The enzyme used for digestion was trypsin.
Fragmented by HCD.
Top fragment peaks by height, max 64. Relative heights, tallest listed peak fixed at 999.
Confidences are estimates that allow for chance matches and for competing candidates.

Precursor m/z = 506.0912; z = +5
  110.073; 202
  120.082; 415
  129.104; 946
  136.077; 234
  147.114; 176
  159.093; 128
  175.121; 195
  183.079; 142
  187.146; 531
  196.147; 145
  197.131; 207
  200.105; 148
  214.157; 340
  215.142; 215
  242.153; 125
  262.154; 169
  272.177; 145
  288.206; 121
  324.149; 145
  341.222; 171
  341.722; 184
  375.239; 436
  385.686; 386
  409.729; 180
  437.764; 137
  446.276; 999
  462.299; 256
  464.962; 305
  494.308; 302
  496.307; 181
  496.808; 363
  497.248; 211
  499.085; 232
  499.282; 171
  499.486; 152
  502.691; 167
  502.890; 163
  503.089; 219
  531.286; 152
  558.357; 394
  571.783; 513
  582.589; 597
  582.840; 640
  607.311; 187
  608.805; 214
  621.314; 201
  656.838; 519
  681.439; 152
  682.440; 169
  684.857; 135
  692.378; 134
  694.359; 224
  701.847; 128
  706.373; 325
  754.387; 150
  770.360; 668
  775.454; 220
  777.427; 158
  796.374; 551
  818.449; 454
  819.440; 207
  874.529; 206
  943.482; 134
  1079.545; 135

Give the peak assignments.
imm. H 110.073; imm. Y 136.077; imm. W 159.093; y1 175.121; b2-NH3 183.079; b2 200.105; y2 262.154; y3 375.239; y8++ 437.764; y4 446.276; y13+++ 462.299; y9++ 494.308; prec-NH3^5 502.691; prec-NH3^5 isotope 502.890; prec-NH3^5 2nd isotope 503.089; y10++ 558.357; b9++ 571.783; b10++ 621.314; b11++ 656.838; b12++ 706.373; y7 775.454; b14-NH3++ 818.449

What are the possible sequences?
- AQHRKWGYDVAVKIVNSKAISR (confidence 0.99)